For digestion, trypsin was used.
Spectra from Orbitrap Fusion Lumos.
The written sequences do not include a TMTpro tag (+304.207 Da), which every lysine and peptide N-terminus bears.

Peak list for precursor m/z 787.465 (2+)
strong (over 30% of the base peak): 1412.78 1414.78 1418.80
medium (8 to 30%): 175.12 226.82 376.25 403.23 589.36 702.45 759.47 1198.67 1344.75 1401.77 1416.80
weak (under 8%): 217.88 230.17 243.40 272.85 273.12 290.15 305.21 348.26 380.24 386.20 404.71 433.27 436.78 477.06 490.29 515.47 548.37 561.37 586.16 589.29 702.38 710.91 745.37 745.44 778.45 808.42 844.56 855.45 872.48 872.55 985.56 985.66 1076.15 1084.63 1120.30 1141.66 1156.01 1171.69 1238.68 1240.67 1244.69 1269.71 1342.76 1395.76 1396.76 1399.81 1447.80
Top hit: AGGVIGILGELDR
P(correct): 0.50
Not ruled out: AGGVLGILGELDR 0.50
Leucine and isoleucine cannot be told apart here.
Measured neutral mass: 1572.915 Da
Fragment annotation for the leading candidate:
175.12: y1
273.12: y2-NH3
290.15: y2
305.21: intact tag
348.26: a1
376.25: b1
386.20: y3-NH3
403.23: y3
433.27: b2
490.29: b3
561.37: a4
589.29: y5
589.36: b4
702.38: y6
702.45: b5
759.47: b6
778.45: parent-H2O++
844.56: a7
855.45: y8-NH3
872.48: y8
872.55: b7
985.56: y9
1084.63: y10
1141.66: y11
1171.69: b10
1198.67: y12
1399.81: b12